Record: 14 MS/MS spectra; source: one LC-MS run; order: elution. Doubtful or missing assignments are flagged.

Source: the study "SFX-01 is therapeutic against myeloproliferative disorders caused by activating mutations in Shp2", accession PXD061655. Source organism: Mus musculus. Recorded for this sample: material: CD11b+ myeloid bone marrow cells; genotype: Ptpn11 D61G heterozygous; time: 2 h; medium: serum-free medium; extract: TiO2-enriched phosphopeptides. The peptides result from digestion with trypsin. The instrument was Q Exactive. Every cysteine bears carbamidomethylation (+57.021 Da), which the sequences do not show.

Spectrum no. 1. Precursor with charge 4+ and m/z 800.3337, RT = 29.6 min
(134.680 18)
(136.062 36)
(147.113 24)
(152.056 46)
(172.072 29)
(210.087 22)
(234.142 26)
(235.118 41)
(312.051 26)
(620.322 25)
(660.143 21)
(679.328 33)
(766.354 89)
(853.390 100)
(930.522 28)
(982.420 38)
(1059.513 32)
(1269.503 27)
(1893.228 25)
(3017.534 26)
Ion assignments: 147.113: y1 +K; 234.142: y2 +S; 679.328: y6; 766.354: y7 +S; 853.390: y8 +S; 982.420: y9 +E; 172.072: b2 +GN; 620.322: b6; 235.118: internal-PH
Peptide candidates:
  GNLTPHPAACDKDGQTDS[Phospho]AAEESSSQETSK	45%
  GNLT[Phospho]PHPAACDKDGQTDSAAEESSSQETSK	25%
  GNLTPHPAACDKDGQT[Phospho]DSAAEESSSQETSK	15%
The fragments leave the site open.

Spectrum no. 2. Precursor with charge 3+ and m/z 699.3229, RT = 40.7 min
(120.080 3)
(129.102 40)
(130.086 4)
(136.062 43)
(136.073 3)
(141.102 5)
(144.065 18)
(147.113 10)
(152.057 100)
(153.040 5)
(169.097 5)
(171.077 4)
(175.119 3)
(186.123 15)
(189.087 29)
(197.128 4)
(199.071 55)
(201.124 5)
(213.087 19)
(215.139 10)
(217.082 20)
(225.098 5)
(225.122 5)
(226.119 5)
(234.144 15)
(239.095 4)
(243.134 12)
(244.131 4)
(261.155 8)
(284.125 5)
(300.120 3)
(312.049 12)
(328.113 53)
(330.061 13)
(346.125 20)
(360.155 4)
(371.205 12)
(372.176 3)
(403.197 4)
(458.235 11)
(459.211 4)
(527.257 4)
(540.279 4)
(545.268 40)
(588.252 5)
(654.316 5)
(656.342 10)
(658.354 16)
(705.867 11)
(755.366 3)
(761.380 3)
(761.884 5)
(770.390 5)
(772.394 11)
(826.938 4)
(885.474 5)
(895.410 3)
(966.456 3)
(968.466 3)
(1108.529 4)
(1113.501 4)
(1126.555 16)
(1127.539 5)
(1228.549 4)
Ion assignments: 147.113: y1 +K; 234.144: y2 +S; 371.205: y3 +H; 458.235: y4 +S; 545.268: y5 +S; 658.354: y6 +I; 772.394: y7 +N; 885.474: y8 +L; 217.082: b2 +DT; 346.125: b3 +E; 459.211: b4 +L; 588.252: b5 +E; 129.102: y1-H2O; 130.086: y1-NH3; 527.257: y5-H2O; 755.366: y7-NH3; 1126.555: y11-H3PO4; 656.342: y13-H3PO4 2+; 705.867: y14-H3PO4 2+; 770.390: y15-H3PO4 2+; 826.938: y16-H3PO4 2+; 199.071: b2-H2O; 328.113: b3-H2O; 1113.501: b11-H3PO4; 189.087: a2; 186.123: internal-GK; 201.124: internal-IS; 215.139: internal-EL-CO; 225.098: internal-SH; 225.122: internal-EL-H2O; 243.134: internal-EL; 372.176: internal-ELE
Peptide candidates:
  DTELEVGKGS[Phospho]DLNISSHSK	99%

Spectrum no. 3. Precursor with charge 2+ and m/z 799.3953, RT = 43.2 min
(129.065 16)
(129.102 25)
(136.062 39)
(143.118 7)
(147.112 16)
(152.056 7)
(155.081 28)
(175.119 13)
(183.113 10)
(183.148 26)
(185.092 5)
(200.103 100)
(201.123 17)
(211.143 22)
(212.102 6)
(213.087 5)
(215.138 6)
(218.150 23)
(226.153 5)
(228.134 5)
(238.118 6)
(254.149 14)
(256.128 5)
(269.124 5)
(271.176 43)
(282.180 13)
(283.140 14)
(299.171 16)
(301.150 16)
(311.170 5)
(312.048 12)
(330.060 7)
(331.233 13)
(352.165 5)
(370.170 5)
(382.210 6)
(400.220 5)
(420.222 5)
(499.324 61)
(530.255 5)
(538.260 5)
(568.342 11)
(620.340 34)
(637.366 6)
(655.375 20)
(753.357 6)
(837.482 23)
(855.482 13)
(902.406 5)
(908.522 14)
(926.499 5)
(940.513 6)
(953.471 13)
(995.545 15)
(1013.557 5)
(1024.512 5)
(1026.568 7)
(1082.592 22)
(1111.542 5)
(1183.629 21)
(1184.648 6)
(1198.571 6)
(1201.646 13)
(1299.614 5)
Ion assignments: 147.112: y1 +K; 218.150: y2 +A; 331.233: y3 +L; 499.324: y5 +PA; 753.357: y7 +SS[Phospho]; 953.471: y9 +SL; 1024.512: y10 +A; 1111.542: y11 +S; 1198.571: y12 +S; 1299.614: y13 +T; 129.065: b2 +AG; 200.103: b3 +A; 299.171: b4 +V; 400.220: b5 +T; 129.102: y1-H2O; 201.123: y2-NH3; 568.342: y6-H3PO4; 655.375: y7-H3PO4; 855.482: y9-H3PO4; 1013.557: y11-H3PO4; 1201.646: y13-H3PO4; 382.210: b5-H2O; 271.176: a4; 228.134: internal-GAV; 282.180: internal-PAL
Peptide candidates:
  AGAVTSSASLSS[Phospho]PALAK	90%
  AGAVTSSASLS[Phospho]SPALAK	5%
The fragments leave the site open.

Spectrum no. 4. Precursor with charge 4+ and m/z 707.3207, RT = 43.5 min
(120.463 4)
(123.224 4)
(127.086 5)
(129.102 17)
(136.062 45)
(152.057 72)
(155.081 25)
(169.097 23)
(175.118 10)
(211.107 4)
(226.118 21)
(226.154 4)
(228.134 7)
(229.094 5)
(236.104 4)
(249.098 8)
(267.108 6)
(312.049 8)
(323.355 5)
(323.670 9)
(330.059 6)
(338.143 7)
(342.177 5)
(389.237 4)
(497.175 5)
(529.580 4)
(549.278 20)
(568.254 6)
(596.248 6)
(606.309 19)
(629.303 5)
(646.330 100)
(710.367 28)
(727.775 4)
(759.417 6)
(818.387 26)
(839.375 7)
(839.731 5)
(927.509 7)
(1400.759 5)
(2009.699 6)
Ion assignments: 175.118: y1 +R; 549.278: y4 +PNY; 646.330: y5 +P; 323.670: y5 2+; 759.417: y6 +L; 927.509: y8 +PA; 267.108: b2 +EH; 338.143: b3 +A; 629.303: y5-NH3; 249.098: b2-H2O; 226.118: internal-AGP; 228.134: internal-VAG
Peptide candidates:
  EHATVEDEERDPS[Phospho]PVAGPALPPNYR	65%
  EHAT[Phospho]VEDEERDPSPVAGPALPPNYR	25%
The fragments leave the site open.

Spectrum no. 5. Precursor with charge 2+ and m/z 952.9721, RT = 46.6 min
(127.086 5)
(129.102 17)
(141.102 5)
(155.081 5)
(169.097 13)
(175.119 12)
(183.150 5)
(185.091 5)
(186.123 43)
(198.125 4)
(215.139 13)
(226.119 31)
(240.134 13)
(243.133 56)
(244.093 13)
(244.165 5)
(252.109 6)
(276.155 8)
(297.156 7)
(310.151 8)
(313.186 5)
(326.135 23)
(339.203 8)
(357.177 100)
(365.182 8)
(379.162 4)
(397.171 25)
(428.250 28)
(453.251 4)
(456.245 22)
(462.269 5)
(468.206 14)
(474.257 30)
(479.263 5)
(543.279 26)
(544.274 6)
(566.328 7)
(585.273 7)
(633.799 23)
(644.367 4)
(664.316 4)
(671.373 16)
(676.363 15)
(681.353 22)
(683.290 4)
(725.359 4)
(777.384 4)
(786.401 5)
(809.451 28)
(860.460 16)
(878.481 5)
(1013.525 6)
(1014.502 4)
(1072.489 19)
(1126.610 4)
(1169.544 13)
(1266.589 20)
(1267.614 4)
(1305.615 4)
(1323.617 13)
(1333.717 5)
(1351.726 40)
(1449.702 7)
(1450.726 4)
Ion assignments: 276.155: y2 +EK; 474.257: y4 +PT; 1449.702: y12; 725.359: y12 2+; 243.133: b2 +LE; 357.177: b3 +N; 456.245: b4 +V; 681.353: b6 +PQ; 129.102: y1-H2O; 543.279: y5-H3PO4; 671.373: y6-H3PO4; 786.401: y7-H3PO4; 1013.525: y9-H3PO4; 1126.610: y10-H3PO4; 1351.726: y12-H3PO4; 676.363: y12-H3PO4 2+; 1333.717: b12-H3PO4; 215.139: a2; 428.250: a4; 198.125: internal-PQ-CO; 226.119: internal-PQ; 244.093: internal-EN; 339.203: internal-PQL; 566.328: internal-PQLNL
Peptide candidates:
  LENVPQLNLDKS[Phospho]PTEK	99%

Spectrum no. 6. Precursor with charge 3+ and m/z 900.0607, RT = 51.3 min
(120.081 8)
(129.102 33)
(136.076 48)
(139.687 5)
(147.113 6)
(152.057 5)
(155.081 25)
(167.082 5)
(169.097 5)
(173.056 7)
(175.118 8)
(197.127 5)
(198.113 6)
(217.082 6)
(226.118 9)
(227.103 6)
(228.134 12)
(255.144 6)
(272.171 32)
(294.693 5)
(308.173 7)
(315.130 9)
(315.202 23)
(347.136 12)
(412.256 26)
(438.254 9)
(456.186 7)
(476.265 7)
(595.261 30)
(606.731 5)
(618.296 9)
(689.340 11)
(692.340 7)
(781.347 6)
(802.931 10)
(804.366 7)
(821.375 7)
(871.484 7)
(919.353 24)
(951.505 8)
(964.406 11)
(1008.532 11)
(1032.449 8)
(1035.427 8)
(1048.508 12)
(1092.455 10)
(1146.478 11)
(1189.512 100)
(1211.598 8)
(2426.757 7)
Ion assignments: 175.118: y1 +R; 272.171: y2 +P; 618.296: y5 +SCV; 689.340: y6 +A; 804.366: y7 +D; 964.406: y8 +C; 1035.427: y9 +A; 1092.455: y10 +G; 1189.512: y11 +P; 595.261: y11 2+; 308.173: b3 +VAH; 919.353: b8; 1032.449: b9 +L; 1146.478: b10 +N; 255.144: y2-NH3; 476.265: b5-H3PO4; 692.340: b7-H3PO4; 821.375: b8-H3PO4; 1048.508: b10-H3PO4; 155.081: internal-PG; 197.127: internal-VP; 217.082: internal-SE; 226.118: internal-PGA; 228.134: internal-LN; 347.136: internal-SCV; 136.076: immonium Y
Peptide candidates:
  VAHVS[Phospho]SEELNYSLPGACDASCVPR	60%
  VAHVSS[Phospho]EELNYSLPGACDASCVPR	40%
The fragments leave the site open.

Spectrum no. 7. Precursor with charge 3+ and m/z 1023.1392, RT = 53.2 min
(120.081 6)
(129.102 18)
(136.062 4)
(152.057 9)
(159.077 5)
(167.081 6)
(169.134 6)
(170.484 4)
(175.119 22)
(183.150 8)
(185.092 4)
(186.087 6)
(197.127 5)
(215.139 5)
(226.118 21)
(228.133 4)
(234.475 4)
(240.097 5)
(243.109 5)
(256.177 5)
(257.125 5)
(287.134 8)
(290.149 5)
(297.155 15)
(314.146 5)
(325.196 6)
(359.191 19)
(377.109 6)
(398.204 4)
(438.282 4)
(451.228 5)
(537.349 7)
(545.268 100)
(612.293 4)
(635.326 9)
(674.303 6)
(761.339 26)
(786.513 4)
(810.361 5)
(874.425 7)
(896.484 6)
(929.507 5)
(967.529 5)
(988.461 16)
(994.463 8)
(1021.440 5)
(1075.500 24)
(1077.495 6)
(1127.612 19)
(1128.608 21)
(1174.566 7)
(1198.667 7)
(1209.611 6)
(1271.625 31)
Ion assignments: 175.119: y1 +R; 290.149: y2 +D; 545.268: y5 +PSA; 674.303: y6 +E; 761.339: y7 +S; 874.425: y8 +L; 988.461: y9 +N; 1075.500: y10 +S; 1174.566: y11 +V; 1271.625: y12 +P; 256.177: b2 +RV; 635.326: b5 +S[Phospho]LV; 994.463: b8 +TEE; 120.081: b2-NH3 2+; 325.196: b3-H3PO4; 438.282: b4-H3PO4; 537.349: b5-H3PO4; 896.484: b8-H3PO4; 967.529: b9-H3PO4; 1209.611: b12-H3PO4; 159.077: internal-SA; 167.081: internal-PS-H2O; 169.134: internal-PV-CO; 185.092: internal-PS; 186.087: internal-GQ; 197.127: internal-PV; 215.139: internal-IT; 228.133: internal-NL; 243.109: internal-GGQ; 314.146: internal-AGGQ; 398.204: internal-PVSN
Peptide candidates:
  RVS[Phospho]LVTEEAGGQITCDPVSNLSEPSADR	99%

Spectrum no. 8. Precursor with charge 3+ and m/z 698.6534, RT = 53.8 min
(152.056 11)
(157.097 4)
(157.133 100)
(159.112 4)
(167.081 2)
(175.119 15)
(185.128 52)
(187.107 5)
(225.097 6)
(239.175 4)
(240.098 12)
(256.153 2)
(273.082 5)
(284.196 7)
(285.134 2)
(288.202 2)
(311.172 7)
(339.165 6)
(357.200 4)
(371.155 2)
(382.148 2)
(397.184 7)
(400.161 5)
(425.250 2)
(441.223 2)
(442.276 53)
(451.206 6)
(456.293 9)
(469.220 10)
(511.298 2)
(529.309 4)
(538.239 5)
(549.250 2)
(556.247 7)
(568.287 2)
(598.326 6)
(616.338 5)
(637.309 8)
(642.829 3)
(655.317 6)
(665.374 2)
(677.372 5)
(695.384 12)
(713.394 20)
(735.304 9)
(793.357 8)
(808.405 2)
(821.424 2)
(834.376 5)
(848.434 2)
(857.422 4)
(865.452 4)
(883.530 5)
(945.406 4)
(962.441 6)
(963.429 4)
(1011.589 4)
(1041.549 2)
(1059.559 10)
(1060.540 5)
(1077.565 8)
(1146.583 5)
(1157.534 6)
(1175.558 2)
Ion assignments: 175.119: y1 +R; 288.202: y2 +I; 442.276: y4 +PG; 529.309: y5 +S; 616.338: y6 +S; 713.394: y7 +P; 357.200: y7 2+; 185.128: b2 +AI; 284.196: b3 +V; 425.250: y4-NH3; 511.298: y5-H2O; 256.153: y5-H2O 2+; 598.326: y6-H2O; 695.384: y7-H2O; 963.429: y9-H2O; 1077.565: y11-H3PO4; 1157.534: y11-H2O; 821.424: b8-H3PO4; 451.206: b8-H2O 2+; 157.133: a2; 225.097: internal-HS; 285.134: internal-FH; 469.220: internal-PFHS
Peptide candidates:
  AIVS[Phospho]PFHSPPST[Phospho]PSSPGIR	30%
  AIVSPFHS[Phospho]PPST[Phospho]PSSPGIR	20%
  AIVS[Phospho]PFHSPPS[Phospho]TPSSPGIR	20%
  AIVSPFHS[Phospho]PPS[Phospho]TPSSPGIR	10%
The fragments leave the site open.

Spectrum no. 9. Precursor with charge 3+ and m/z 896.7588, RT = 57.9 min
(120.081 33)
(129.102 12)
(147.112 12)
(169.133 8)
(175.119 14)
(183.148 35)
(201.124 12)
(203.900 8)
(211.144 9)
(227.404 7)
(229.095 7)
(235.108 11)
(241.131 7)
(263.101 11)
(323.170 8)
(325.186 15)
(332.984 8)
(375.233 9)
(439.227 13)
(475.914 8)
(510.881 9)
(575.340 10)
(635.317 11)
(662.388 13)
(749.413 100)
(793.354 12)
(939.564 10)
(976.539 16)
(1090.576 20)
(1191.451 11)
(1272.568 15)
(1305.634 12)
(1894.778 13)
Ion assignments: 175.119: y1 +R; 375.233: y3 +TV; 662.388: y6 +STV; 749.413: y7 +S; 976.539: y9 +NI; 1090.576: y10 +N; 263.101: b2 +FD; 793.354: b7; 235.108: a2; 183.148: internal-PL-CO; 201.124: internal-IS; 211.144: internal-PL; 325.186: internal-PLN; 439.227: internal-PLNN; 120.081: immonium F
Peptide candidates:
  FDGSETRPFS[Phospho]PSPLNNISSTVTVR	50%
  FDGSETRPFSPS[Phospho]PLNNISSTVTVR	35%
The fragments leave the site open.

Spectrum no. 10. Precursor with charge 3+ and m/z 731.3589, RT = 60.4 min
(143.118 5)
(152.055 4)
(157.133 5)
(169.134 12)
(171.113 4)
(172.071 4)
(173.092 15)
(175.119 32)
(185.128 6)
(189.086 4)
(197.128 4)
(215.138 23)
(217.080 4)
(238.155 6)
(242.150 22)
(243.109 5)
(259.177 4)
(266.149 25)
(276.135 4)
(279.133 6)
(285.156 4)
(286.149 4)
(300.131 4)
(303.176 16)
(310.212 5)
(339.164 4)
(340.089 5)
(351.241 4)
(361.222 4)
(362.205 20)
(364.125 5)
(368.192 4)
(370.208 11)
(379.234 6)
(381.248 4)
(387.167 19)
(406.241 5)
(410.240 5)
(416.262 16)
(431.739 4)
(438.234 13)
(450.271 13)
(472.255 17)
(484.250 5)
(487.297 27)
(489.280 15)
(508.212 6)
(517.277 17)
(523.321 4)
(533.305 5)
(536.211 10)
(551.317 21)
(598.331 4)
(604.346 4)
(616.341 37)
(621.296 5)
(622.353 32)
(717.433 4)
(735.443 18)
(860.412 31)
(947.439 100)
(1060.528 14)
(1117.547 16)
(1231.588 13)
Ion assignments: 175.119: y1 +R; 303.176: y2 +Q; 416.262: y3 +L; 487.297: y4 +A; 616.341: y5 +E; 860.412: y7 +ED; 947.439: y8 +S; 1060.528: y9 +L; 1117.547: y10 +G; 1231.588: y11 +N; 173.092: b2 +TA; 340.089: b3 +S[Phospho]; 536.211: b5 +PV; 286.149: y2-NH3; 598.331: y5-H2O; 339.164: b4-H3PO4; 438.234: b5-H3PO4; 551.317: b6-H3PO4; 622.353: b7-H3PO4; 735.443: b8-H3PO4; 143.118: internal-GL-CO; 157.133: internal-IA-CO; 169.134: internal-PV-CO; 171.113: internal-GL; 172.071: internal-NG; 185.128: internal-IA; 189.086: internal-SE-CO; 197.128: internal-PV; 217.080: internal-SE; 242.150: internal-LQ; 243.109: internal-QN; 285.156: internal-NGL; 300.131: internal-QNG; 310.212: internal-PVI; 364.125: internal-S[Phospho]PV; 381.248: internal-PVIA
Peptide candidates:
  TAS[Phospho]PVIALQNGLSEDEALQR	98%

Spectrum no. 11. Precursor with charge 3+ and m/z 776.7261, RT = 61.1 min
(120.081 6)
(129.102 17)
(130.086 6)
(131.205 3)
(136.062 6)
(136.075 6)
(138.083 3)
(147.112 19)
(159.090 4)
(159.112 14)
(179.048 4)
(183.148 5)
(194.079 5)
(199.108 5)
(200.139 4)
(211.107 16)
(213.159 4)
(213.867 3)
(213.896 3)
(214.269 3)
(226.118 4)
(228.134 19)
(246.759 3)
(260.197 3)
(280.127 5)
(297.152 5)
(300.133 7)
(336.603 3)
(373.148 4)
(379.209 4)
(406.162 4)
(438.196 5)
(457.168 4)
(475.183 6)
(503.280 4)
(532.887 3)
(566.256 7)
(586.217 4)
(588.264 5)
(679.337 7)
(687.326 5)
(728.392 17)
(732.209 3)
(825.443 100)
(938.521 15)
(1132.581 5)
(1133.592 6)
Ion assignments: 147.112: y1 +K; 260.197: y2 +I; 503.280: y4 +DQ; 728.392: y6 +PQ; 825.443: y7 +P; 938.521: y8 +L; 228.134: b2 +VQ; 129.102: y1-H2O; 130.086: y1-NH3; 211.107: b2-NH3; 297.152: b3-H3PO4; 200.139: a2; 213.159: internal-LV; 226.118: internal-PQ; 379.209: internal-LAGH; 406.162: internal-FEE; 438.196: internal-PPQD; 566.256: internal-PPQDQ; 679.337: internal-PPQDQI; 120.081: immonium F
Peptide candidates:
  VQS[Phospho]FEELVLAGHLPPQDQIK	90%

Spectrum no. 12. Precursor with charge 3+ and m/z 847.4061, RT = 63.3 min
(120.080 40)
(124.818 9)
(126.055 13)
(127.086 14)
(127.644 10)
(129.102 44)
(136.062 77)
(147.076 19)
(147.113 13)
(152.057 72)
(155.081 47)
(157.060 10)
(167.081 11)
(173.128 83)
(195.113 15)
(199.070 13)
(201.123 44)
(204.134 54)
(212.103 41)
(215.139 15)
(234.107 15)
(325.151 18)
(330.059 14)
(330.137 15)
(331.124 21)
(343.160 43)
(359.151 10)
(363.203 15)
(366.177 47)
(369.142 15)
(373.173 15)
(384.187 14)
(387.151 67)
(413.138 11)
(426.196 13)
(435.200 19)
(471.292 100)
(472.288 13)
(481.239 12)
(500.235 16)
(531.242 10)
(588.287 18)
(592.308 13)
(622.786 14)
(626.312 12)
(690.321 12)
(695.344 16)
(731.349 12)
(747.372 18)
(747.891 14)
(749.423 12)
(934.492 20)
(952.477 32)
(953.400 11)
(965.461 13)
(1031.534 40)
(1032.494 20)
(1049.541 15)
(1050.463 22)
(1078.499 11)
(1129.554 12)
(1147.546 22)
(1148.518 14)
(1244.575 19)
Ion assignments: 147.113: y1 +K; 204.134: y2 +G; 471.292: y5 +PGL; 953.400: y9; 1050.463: y10 +P; 1244.575: y12 +PP; 622.786: y12 2+; 201.123: b2 +SL; 373.173: b4 +GD; 531.242: b6 +AS; 731.349: b8 +SL; 129.102: y1-H2O; 952.477: y10-H3PO4; 1049.541: y11-H3PO4; 426.196: b5-H2O; 173.128: a2; 212.103: internal-PGG; 331.124: internal-GDAS; 366.177: internal-PGGPG
Peptide candidates:
  SLGDASSLLSPGGPGPPPPMSS[Phospho]PGLGK	70%
  SLGDASSLLSPGGPGPPPPMS[Phospho]SPGLGK	15%
The fragments leave the site open.

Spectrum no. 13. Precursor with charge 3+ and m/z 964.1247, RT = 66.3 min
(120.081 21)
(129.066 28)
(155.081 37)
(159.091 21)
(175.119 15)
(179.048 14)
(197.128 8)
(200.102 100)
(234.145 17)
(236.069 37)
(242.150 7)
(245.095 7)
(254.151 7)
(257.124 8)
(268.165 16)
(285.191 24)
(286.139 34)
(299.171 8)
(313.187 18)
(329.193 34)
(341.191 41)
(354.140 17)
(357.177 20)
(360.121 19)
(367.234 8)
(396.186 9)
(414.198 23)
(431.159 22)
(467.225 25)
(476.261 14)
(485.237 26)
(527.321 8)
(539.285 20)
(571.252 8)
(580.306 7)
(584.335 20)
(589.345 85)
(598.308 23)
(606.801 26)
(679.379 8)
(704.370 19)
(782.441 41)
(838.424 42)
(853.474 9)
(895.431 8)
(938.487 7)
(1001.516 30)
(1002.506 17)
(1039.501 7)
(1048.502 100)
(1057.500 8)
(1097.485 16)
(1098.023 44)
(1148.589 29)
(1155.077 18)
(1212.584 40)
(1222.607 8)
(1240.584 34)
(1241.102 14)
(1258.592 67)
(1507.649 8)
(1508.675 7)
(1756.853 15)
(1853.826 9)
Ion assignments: 175.119: y1 +R; 329.193: y3 +PG; 476.261: y4 +F; 589.345: y5 +L; 704.370: y6 +D; 1001.516: y9 +PAE; 1258.592: y11 +PC; 1097.485: y19 2+; 129.066: b2 +GA; 200.102: b3 +A; 313.187: b4 +L; 485.237: b6 +GD; 598.308: b7 +L; 1240.584: y11-H2O; 1048.502: y19-H3PO4 2+; 1098.023: y20-H3PO4 2+; 467.225: b6-H2O; 580.306: b7-H2O; 679.379: b8-H2O; 285.191: a4; 155.081: internal-PG; 197.128: internal-VP; 242.150: internal-ALG; 286.139: internal-LGD; 341.191: internal-PSR; 357.177: internal-ALGD; 120.081: immonium F
Peptide candidates:
  GAALGDLVPSRPPSFS[Phospho]PCPAEDLFPGR	70%
  GAALGDLVPS[Phospho]RPPSFSPCPAEDLFPGR	15%
  GAALGDLVPSRPPS[Phospho]FSPCPAEDLFPGR	10%
The fragments leave the site open.

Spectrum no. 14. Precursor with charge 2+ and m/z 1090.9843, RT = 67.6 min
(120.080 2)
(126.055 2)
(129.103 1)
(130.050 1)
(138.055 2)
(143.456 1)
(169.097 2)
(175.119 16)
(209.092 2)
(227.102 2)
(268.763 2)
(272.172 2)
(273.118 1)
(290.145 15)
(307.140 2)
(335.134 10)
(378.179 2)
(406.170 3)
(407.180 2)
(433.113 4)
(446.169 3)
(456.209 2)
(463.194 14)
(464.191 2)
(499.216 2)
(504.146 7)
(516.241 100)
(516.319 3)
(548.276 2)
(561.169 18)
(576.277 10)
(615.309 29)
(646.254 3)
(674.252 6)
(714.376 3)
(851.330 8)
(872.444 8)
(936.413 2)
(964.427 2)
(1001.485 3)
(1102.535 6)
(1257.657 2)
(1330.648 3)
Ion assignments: 175.119: y1 +R; 290.145: y2 +D; 516.241: y4 +PE; 615.309: y5 +V; 714.376: y6 +V; 872.444: y8 +GT; 1001.485: y9 +E; 1102.535: y10 +T; 1330.648: y12 +DI; 273.118: y2-NH3; 499.216: y4-NH3; 209.092: b2-NH3; 433.113: b4-NH3; 504.146: b5-NH3; 561.169: b6-NH3; 674.252: b7-NH3; 227.102: internal-PE; 446.169: internal-GLCD
Peptide candidates:
  QPS[Phospho]GAGLCDITEGTVVPEDR	90%